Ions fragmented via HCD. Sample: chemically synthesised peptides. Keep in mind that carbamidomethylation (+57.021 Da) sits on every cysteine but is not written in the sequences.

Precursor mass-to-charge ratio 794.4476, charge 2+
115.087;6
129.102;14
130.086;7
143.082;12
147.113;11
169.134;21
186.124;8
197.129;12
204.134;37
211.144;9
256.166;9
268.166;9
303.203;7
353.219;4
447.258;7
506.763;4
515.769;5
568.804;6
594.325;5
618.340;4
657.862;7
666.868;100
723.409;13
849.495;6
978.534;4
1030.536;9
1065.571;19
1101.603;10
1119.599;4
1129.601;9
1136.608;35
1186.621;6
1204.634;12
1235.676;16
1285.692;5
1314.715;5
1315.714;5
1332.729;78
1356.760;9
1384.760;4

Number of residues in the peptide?
16 amino acid residues.

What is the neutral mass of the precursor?
1586.881 Da, the result of (m/z minus 1.00728) times 2.

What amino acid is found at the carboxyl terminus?
Lysine (K)

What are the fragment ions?
147.113 y1 +K, 204.134 y2 +G, 303.203 y3 +V, 447.258 y5 +GS, 594.325 y6 +F, 849.495 y8 +RV, 978.534 y9 +E, 1065.571 y10 +S, 1136.608 y11 +A, 568.804 y11++, 1235.676 y12 +V, 618.340 y12++, 1332.729 y13 +P, 666.868 y13++, 723.409 y14++ +L, 143.082 b2 +AA, 256.166 b3 +L, 353.219 b4 +P, 1285.692 b13, 1384.760 b14 +V, 129.102 y1-H2O, 130.086 y1-NH3, 186.124 y2-H2O, 1314.715 y13-H2O, 657.862 y13-H2O++, 115.087 a2, 1356.760 a14, 169.134 int PV-CO, 197.129 int PV, 211.144 int LP, 268.166 int PVA, 1315.714 y13-H2O 13C

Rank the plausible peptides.
1. AALPVASERVFGSVGK [99%]

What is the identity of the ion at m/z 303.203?
mz=303.203; ion=y3; description=the last 3 residues (VGK), charge 1+

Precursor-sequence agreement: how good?
The expected m/z is 794.4463, making the error +1.6 ppm.